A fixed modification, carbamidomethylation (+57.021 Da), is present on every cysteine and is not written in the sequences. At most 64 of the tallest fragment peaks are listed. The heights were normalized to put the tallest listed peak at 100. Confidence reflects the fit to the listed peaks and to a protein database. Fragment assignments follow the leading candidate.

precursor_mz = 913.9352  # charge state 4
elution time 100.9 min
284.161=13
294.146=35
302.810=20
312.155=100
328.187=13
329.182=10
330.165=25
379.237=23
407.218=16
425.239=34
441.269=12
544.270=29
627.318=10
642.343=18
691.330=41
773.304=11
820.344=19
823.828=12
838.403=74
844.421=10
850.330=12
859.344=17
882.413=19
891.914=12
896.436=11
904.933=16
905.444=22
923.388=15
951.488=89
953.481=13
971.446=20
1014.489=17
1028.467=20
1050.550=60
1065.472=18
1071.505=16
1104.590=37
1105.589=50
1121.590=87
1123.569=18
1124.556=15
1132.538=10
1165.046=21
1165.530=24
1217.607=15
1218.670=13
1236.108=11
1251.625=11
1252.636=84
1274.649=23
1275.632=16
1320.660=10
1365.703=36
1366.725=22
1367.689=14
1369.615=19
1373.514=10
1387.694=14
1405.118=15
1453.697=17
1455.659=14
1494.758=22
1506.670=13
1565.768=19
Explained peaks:
m/z 312.155: b3-H2O+
m/z 329.182: int SIQ
m/z 330.165: b3+
m/z 425.239: b4-H2O+
m/z 544.270: y4+
m/z 642.343: b6+
m/z 691.330: y5+
m/z 838.403: y6+
m/z 951.488: y7+
m/z 1050.550: y8+
m/z 1121.590: y9+
m/z 1165.046: y20++
m/z 1252.636: y10+
m/z 1365.703: y11+
m/z 1369.615: y25++
m/z 1405.118: y26++
m/z 1455.659: y27++
m/z 1494.758: y12+
m/z 1565.768: y13+
Possible peptides: {"(+42.01)-ISSIQATTAAGSGHPTSCCSAAEIMAVLFFHTMR": "35%"}

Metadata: Sample species: Mus musculus. Recorded for this sample: strain: C57BL/6; material: jejunum enterocytes. Peptides were generated by digestion with trypsin. Fragmented by HCD.